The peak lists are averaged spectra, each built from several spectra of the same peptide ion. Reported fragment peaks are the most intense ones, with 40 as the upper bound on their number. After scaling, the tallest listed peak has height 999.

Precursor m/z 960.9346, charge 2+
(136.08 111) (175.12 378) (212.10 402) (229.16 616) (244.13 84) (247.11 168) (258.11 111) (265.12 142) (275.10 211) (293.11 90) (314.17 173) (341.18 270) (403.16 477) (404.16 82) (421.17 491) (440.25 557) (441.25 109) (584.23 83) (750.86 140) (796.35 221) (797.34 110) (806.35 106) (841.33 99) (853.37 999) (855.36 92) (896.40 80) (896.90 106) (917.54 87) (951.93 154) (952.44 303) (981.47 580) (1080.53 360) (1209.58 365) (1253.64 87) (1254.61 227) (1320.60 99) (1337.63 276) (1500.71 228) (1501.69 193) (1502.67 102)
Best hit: EYQYQEVKGPFMMDR, very strong
Mods: none; Formula: C85H125N21O26S2; Calculated mass: 1919.8546 Da; Matched intensity: 69%; Bond coverage: 11 of 14; Protein: Threonine--tRNA ligase (thrS, P0A8M3); Position in protein: 287-301; Protein's organism: Escherichia coli; Residues whose order the peaks leave open: P10-M12, M13-D14
What each peak is: {"136.08": "Imm-Y", "175.12": "y1", "258.11": "internal QE", "265.12": "a2", "275.10": "b2-H2O", "293.11": "b2", "403.16": "b3-H2O", "421.17": "b3", "584.23": "b4", "750.86": "b12²⁺", "796.35": "y6", "797.34": "y6 M+1", "806.35": "y13-NH3²⁺", "841.33": "b6", "853.37": "y7", "896.40": "y14²⁺", "896.90": "y14²⁺ M+1", "951.93": "precursor-H2O²⁺", "952.44": "precursor-NH3²⁺", "981.47": "y8", "1080.53": "y9", "1209.58": "y10", "1320.60": "y11-NH3", "1337.63": "y11", "1500.71": "b12", "1501.69": "b12 M+1", "1502.67": "b12 M+2"}

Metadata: Organism(s): Escherichia coli. The experiment used HCD for fragmentation.